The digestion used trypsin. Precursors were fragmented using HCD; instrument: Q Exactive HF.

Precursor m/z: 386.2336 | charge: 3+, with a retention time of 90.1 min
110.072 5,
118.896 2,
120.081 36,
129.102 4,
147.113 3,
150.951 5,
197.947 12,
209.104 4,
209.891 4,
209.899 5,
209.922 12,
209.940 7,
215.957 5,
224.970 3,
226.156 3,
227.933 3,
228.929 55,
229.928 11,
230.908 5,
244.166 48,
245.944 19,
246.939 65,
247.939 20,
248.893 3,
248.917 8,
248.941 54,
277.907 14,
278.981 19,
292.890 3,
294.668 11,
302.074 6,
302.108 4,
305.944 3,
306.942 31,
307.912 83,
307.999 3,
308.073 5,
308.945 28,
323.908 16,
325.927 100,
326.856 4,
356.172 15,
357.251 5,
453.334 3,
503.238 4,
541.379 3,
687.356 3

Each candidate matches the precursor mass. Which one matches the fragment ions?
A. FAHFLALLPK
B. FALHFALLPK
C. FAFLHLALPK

Candidate A. Matched b and y ion counts: 7 for A, 5 for B and 4 for C.

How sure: 0.99
Peak labels:
244.166	y_2
120.081	immonium F
356.172	b_3
357.251	y_3
110.072	immonium H
129.102	y_1-H2O
503.238	b_4
147.113	y_1
687.356	b_6
226.156	y_2-H2O
541.379	y_5